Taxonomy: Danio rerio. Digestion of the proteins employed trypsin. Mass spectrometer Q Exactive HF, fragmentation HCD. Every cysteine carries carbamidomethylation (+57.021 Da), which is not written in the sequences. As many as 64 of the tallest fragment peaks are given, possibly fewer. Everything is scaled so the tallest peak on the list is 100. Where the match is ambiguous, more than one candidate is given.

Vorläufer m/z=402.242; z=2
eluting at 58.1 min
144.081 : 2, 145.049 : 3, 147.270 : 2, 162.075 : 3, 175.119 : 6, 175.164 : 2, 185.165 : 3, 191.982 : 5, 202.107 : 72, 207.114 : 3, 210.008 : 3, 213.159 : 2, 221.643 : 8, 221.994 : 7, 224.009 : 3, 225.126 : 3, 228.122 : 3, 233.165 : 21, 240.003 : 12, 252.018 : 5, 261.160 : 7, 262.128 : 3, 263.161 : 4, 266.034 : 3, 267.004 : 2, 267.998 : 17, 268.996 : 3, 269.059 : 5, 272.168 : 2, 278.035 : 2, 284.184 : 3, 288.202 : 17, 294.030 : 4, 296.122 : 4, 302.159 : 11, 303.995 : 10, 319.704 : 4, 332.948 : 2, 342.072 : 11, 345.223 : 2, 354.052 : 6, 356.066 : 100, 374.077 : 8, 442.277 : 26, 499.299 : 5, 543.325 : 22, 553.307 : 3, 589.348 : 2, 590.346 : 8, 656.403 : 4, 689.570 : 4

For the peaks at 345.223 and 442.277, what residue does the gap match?
They sit 97.054 apart, and that matches proline (P) (residue mass 97.053).

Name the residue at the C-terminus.
R = arginine.

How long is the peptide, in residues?
Number of residues: 7.

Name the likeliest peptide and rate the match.
FLTPLGR (0.95)

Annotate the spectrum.
- 175.119: y(1)
- 221.643: y(4)^2
- 233.165: a(2)
- 261.160: b(2)
- 263.161: y(5)-H2O^2
- 272.168: y(5)^2
- 319.704: y(6)-H2O^2
- 345.223: y(3)
- 442.277: y(4)
- 543.325: y(5)
- 656.403: y(6)

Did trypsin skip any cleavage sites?
No, none.